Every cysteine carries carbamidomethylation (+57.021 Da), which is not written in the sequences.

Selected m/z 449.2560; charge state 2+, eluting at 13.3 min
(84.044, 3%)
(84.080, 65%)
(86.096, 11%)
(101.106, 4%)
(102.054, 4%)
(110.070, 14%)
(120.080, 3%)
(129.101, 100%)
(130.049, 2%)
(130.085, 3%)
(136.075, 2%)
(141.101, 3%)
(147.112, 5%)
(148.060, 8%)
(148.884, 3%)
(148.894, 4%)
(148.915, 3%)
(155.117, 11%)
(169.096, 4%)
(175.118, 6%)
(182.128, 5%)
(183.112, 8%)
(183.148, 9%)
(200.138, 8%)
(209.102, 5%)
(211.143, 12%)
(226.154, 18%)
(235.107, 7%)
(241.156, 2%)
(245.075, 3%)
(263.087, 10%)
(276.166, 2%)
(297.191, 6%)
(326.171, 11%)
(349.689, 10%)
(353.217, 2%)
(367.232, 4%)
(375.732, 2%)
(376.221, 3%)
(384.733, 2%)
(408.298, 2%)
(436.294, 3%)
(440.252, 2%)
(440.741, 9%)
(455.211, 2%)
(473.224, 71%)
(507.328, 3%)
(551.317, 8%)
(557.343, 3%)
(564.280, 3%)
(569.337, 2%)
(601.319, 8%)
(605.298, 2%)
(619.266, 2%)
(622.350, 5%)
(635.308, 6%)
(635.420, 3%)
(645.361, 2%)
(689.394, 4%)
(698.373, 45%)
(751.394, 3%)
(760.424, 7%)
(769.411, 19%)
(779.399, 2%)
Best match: KAPKPLDE
Confidence in the match: confident
PTMs: none
Formula: C40H68N10O13
Matched intensity: 55%
Bond coverage: 6 of 7
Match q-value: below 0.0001
From protein: Polypeptide n-acetylgalactosaminyltransferase 12, putative (TGME49_258770, A0A125YYQ7)
Organism: Toxoplasma gondii
Neutral mass: 896.497 Da
Peak identities:
(84.044, 3%) "Imm-E-H2O"
(84.080, 65%) "Imm-K-NH3"
(86.096, 11%) "Imm-L/I"
(101.106, 4%) "a1"
(102.054, 4%) "Imm-E"
(110.070, 14%) "unassigned"
(120.080, 3%) "unassigned"
(129.101, 100%) "unassigned"
(130.049, 2%) "y1-H2O"
(130.085, 3%) "unassigned"
(136.075, 2%) "unassigned"
(141.101, 3%) "unassigned"
(147.112, 5%) "unassigned"
(148.060, 8%) "y1"
(148.884, 3%) "unassigned"
(148.894, 4%) "unassigned"
(148.915, 3%) "unassigned"
(155.117, 11%) "unassigned"
(169.096, 4%) "unassigned"
(175.118, 6%) "unassigned"
(182.128, 5%) "b2-H2O"
(183.112, 8%) "b2-NH3"
(183.148, 9%) "unassigned"
(200.138, 8%) "b2"
(209.102, 5%) "unassigned"
(211.143, 12%) "unassigned"
(226.154, 18%) "unassigned"
(235.107, 7%) "unassigned"
(241.156, 2%) "unassigned"
(245.075, 3%) "y2-H2O"
(263.087, 10%) "y2"
(276.166, 2%) "unassigned"
(297.191, 6%) "b3"
(326.171, 11%) "internal-PLD"
(349.689, 10%) "y6++"
(353.217, 2%) "unassigned"
(367.232, 4%) "unassigned"
(375.732, 2%) "b7++"
(376.221, 3%) "unassigned"
(384.733, 2%) "unassigned"
(408.298, 2%) "unassigned"
(436.294, 3%) "internal-PKPL"
(440.252, 2%) "parent-H2O++"
(440.741, 9%) "parent-NH3++"
(455.211, 2%) "y4-H2O"
(473.224, 71%) "y4"
(507.328, 3%) "unassigned"
(551.317, 8%) "internal-PKPLD"
(557.343, 3%) "unassigned"
(564.280, 3%) "unassigned"
(569.337, 2%) "unassigned"
(601.319, 8%) "y5"
(605.298, 2%) "unassigned"
(619.266, 2%) "unassigned"
(622.350, 5%) "unassigned"
(635.308, 6%) "unassigned"
(635.420, 3%) "b6"
(645.361, 2%) "unassigned"
(689.394, 4%) "unassigned"
(698.373, 45%) "y6"
(751.394, 3%) "y7-H2O"
(760.424, 7%) "unassigned"
(769.411, 19%) "y7"
(779.399, 2%) "unassigned"

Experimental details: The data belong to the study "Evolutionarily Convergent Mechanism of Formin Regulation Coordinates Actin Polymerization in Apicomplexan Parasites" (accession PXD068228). Taxon: Toxoplasma gondii ME49. Proteins were digested with trypsin. Acquisition was done on Orbitrap Eclipse.